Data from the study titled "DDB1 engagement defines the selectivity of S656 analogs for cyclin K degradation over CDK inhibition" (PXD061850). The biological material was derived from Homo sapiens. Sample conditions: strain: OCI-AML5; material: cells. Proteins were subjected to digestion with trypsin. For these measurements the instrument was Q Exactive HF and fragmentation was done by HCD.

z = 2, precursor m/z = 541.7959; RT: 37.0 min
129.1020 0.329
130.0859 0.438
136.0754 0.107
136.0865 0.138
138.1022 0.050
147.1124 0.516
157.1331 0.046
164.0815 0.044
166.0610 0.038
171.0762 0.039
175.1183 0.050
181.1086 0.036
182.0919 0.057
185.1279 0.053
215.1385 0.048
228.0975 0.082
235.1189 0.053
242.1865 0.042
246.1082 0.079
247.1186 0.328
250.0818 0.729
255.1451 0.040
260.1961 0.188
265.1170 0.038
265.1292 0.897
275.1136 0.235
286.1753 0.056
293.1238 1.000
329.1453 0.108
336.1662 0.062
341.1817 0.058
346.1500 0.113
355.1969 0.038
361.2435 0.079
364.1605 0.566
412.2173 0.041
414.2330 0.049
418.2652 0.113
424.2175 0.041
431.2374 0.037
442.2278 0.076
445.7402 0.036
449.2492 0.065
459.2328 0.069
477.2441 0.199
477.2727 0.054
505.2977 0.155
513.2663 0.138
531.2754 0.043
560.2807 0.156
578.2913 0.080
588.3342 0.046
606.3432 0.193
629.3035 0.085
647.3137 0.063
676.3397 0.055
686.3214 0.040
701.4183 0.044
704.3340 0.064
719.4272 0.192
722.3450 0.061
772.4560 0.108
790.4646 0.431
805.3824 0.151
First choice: [+26.0157]-EHALTSGTIK
Confidence: fairly confident
Alternative assignments: none
Modified residues: an acetaldehyde adduct on the N-terminus
Explained intensity: 73%
Cleavages seen: 8 of 9
Protein: Elongin-C (ELOC, Q15369)
Residues: 34-43
Neutral mass: 1081.577 Da
Assignments:
m/z 129.10: y1-18
m/z 130.09: y1-17
m/z 147.11: y1
m/z 157.13: internal-AL-28
m/z 185.13: internal-AL
m/z 215.14: internal-LT
m/z 228.10: internal-TSG-18
m/z 242.19: y2-18
m/z 246.11: internal-TSG
m/z 260.20: y2
m/z 265.13: a2
m/z 275.11: b2-18
m/z 286.18: internal-ALT
m/z 293.12: b2
m/z 336.17: a3
m/z 346.15: b3-18
m/z 361.24: y3
m/z 364.16: b3
m/z 418.27: y4
m/z 449.25: a4
m/z 459.23: b4-18
m/z 477.24: b4
m/z 505.30: y5
m/z 560.28: b5-18
m/z 578.29: b5
m/z 588.33: y6-18
m/z 606.34: y6
m/z 647.31: b6-18
m/z 701.42: y7-18
m/z 704.33: b7-18
m/z 719.43: y7
m/z 722.35: b7
m/z 772.46: y8-18
m/z 790.46: y8
m/z 805.38: b8-18